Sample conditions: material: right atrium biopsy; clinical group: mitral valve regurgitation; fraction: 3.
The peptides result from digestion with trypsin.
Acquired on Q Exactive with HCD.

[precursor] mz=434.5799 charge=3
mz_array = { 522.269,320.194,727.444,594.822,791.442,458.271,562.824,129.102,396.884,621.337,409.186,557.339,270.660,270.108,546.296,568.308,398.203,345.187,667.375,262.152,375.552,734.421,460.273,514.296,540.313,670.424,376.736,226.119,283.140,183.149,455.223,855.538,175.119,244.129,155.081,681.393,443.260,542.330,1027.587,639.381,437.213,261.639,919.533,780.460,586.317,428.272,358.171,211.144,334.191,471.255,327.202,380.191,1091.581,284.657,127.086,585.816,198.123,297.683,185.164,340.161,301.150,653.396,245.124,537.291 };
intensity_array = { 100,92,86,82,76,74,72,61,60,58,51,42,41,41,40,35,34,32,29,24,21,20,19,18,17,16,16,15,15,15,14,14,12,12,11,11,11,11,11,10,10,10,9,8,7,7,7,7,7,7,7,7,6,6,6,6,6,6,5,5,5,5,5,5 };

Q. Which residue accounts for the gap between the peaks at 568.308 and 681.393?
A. The step is 113.085; leucine or isoleucine (L/I) has residue mass 113.084 and matches it.

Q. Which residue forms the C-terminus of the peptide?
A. It is arginine (R).

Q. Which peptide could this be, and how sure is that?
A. LPGDKGLVLM[+15.9949]SR (near certain)

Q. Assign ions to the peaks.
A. y1 = 175.12 | y2 = 262.15 | y3 = 409.19 | y4 = 522.27 | y4(2+) = 261.64 | y5 = 621.34 | y6 = 734.42 | y7 = 791.44 | y8 = 919.53 | y8(2+) = 460.27 | y10 = 1091.58 | y10(2+) = 546.30 | y11(2+) = 594.82 | y11(3+) = 396.88 | b2 = 211.14 | b6 = 568.31 | b6(2+) = 284.66 | b7 = 681.39 | b8 = 780.46 | y2-17 = 245.12 | y3-64 = 345.19 | y4-64 = 458.27 | y5-64 = 557.34 | y6-64 = 670.42 | y7-64 = 727.44 | y8-64 = 855.54 | y8-64(2+) = 428.27 | y10-64 = 1027.59 | y10-64(2+) = 514.30 | y10-18(2+) = 537.29 | y11-64(2+) = 562.82 | y11-18(2+) = 585.82 | a2 = 183.15 | a6 = 540.31 | a7 = 653.40 | internal-PGD = 270.11 | internal-GDK = 301.15 | internal-GDKG = 358.17 | internal-PGDK = 398.20 | internal-PGDKG = 455.22 | y11-18(2+) M+1 = 586.32